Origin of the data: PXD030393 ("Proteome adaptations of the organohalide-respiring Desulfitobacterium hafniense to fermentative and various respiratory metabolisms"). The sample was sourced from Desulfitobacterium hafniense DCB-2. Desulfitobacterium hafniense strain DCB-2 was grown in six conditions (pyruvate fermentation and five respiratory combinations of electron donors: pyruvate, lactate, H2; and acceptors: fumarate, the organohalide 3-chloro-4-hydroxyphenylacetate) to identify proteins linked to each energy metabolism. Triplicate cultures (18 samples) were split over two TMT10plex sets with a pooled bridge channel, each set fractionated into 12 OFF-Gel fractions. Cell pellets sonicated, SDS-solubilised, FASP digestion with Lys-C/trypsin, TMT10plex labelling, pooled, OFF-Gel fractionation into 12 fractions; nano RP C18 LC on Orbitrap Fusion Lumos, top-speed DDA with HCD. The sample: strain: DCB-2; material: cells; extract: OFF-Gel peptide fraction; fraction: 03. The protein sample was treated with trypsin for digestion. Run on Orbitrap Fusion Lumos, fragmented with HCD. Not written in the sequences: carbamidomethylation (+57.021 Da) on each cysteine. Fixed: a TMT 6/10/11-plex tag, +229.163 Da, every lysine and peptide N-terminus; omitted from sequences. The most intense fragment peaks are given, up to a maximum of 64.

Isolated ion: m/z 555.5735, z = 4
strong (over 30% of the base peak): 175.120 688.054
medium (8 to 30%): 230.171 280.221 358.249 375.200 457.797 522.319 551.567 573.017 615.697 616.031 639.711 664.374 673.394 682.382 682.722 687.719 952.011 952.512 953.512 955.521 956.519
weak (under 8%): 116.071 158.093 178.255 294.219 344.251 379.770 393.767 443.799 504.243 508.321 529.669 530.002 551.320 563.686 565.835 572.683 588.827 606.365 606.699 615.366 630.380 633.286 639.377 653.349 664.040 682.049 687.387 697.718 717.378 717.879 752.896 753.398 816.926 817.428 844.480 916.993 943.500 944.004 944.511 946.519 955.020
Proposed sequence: KQAQESVKEEAER
Conf.: 99%
Modifications: only the fixed ones
Chemical formula: C86[13C]12H166N23[15N]3O31
Calculated monoisotopic mass: 2218.2526 Da
Source protein: Small ribosomal subunit protein uS2 (rpsB, B8FRG5)
Measured neutral mass: 2218.265 Da
Identified fragments:
m/z 158.093: y_1-NH3+
m/z 175.120: y_1+
m/z 230.171: tag ion
m/z 294.219: b_1++
m/z 358.249: b_2++
m/z 375.200: y_3+
m/z 393.767: b_3++
m/z 457.797: b_4++
m/z 504.243: y_4+
m/z 522.319: b_5++
m/z 529.669: b_8+++
m/z 530.002: b_8+++ 13C
m/z 551.320: precursor-NH3++++
m/z 551.567: precursor-NH3++++ 13C
m/z 565.835: b_6++
m/z 572.683: b_9+++
m/z 588.827: y_8++
m/z 606.365: b_7-H2O++
m/z 615.366: b_7++
m/z 615.697: b_10+++
m/z 616.031: b_10+++ 13C
m/z 633.286: y_5+
m/z 639.377: b_11+++
m/z 653.349: y_9++
m/z 687.387: internal KEEA
m/z 717.378: y_10++
m/z 717.879: y_10++ 13C
m/z 752.896: y_11++
m/z 753.398: y_11++ 13C
m/z 816.926: y_12++
m/z 817.428: y_12++ 13C